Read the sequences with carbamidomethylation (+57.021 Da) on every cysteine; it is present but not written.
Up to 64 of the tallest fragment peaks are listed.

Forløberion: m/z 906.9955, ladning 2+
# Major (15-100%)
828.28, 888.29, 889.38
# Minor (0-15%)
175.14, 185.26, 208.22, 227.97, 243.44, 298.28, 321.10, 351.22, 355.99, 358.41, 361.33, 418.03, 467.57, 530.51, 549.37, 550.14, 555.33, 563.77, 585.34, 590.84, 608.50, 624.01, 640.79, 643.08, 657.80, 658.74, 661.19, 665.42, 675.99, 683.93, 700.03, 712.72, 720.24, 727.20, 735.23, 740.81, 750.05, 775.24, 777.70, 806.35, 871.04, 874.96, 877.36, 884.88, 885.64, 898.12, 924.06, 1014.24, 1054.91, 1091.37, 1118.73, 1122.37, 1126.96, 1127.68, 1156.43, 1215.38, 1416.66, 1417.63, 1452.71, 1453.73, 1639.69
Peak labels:
ion	m/z
y1 +R	175.14
y3 +AD	361.33
y13	1416.66
b2 +AL	185.26
b3 +I	298.28
b14	1452.71
precursor-H2O++	898.12
y13 13C	1417.63
Peptide candidates:
1) ALIVTTPEVSAVRDADR (95%)
Share of listed intensity explained: 11%
Backbone bonds with an ion: 5 of 16
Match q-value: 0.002
Organism: Filifactor alocis
Neutral mass: 1811.976 Da
Stretches of unproven order: A1-L2, T5-D14, A15-D16

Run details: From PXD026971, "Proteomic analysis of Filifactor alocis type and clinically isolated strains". Biological source: Filifactor alocis. Sample details: material: cells; medium: fastidious anaerobe agar; time: 3 days; extract: tryptic digest (PreOmics iST). The digesting enzyme was trypsin. Setup: Orbitrap Fusion, HCD. Fragment tolerance: 0.5 m/z.